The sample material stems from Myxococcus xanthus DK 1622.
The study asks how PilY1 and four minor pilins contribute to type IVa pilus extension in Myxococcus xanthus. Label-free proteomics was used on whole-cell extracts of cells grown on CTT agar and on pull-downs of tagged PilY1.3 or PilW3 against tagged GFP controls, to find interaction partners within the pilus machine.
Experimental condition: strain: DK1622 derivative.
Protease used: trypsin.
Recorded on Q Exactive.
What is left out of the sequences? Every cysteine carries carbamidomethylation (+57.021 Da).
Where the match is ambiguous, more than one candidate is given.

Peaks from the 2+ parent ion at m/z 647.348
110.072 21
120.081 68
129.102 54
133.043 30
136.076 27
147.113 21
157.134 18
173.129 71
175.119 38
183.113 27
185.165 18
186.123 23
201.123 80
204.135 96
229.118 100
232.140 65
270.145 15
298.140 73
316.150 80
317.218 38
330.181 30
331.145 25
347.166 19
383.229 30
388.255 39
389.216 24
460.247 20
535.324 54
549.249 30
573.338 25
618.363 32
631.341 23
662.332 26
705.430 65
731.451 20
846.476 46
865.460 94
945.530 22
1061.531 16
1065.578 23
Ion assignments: 147.113 [y1 +K]; 204.135 [y2 +G]; 317.218 [y3 +I]; 388.255 [y4 +A]; 535.324 [y5 +F]; 705.430 [y7 +GI]; 865.460 [y8 +C]; 1065.578 [y10 +SL]; 229.118 [b2 +LD]; 316.150 [b3 +S]; 129.102 [y1-H2O]; 186.123 [y2-H2O]; 298.140 [b3-H2O]; 201.123 [a2]; 331.145 [internal LCG]; 389.216 [internal GIFA]; 120.081 [imm(F)]; 133.043 [imm(C(cam))]
Candidates, best first: {"LDSLCGIFAIGK": 0.99}
PTMs: only the fixed ones
Calculated mass: 1292.6799 Da
Matched intensity: 61%
Cleavages seen: 9 of 11
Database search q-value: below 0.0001
Taxon: Myxococcus xanthus
Precursor neutral mass: 1292.681 Da
Residues whose order the peaks leave open: L1-D2, G6-I7